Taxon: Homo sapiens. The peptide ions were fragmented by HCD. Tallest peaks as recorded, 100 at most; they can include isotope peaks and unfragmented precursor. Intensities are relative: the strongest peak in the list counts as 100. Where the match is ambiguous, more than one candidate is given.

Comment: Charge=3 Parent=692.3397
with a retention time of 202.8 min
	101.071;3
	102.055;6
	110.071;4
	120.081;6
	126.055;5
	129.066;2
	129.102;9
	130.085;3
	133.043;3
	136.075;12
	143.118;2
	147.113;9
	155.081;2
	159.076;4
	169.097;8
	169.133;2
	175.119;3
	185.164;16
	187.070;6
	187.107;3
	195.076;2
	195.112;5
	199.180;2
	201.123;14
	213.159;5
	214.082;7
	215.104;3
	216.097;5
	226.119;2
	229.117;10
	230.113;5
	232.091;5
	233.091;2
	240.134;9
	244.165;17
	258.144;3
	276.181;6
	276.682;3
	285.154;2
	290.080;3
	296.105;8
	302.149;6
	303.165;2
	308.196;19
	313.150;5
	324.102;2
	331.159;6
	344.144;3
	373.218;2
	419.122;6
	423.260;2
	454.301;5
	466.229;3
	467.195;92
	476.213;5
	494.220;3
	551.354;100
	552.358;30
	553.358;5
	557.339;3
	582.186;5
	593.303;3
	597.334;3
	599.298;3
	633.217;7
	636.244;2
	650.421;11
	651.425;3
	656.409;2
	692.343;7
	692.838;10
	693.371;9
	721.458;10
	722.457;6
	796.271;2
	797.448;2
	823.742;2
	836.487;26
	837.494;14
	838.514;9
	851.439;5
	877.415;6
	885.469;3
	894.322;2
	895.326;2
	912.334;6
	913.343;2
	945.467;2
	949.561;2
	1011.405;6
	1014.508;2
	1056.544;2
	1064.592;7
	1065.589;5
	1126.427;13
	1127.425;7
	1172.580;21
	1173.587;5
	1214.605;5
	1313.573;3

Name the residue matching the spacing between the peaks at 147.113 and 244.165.
The difference is 97.052, which corresponds to proline (P), residue mass 97.053.

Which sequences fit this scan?
1. SGSVYC(+57.02)EEVDIDAVPPLPK - 99%

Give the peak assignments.
102.055  imm(E)
129.102  y1-H2O
130.085  y1-NH3
133.043  imm(C(cam))
136.075  imm(Y)
147.113  y1
214.082  b3-H2O
232.091  b3
244.165  y2
276.181  y5++
276.682  y5++ isotope
303.165  a4
308.196  int(PPL)
313.150  b4-H2O
331.159  b4
344.144  int(EVD)
419.122  int(C(+57.02)EE)
454.301  y4
466.229  a5
476.213  b5-H2O
494.220  b5
551.354  y5
552.358  y5 isotope
553.358  y5 2nd isotope
582.186  int(YC(+57.02)EE)
636.244  b6-H2O
650.421  y6
651.425  y6 isotope
721.458  y7
722.457  y7 isotope
836.487  y8
837.494  y8 isotope
894.322  b8-H2O
895.326  b8-H2O isotope
912.334  b8
913.343  b8 isotope
949.561  y9
1011.405  b9
1064.592  y10
1065.589  y10 isotope
1126.427  b10
1127.425  b10 isotope

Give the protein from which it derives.
Mimecan (OGN, P20774), residues 101 to 119.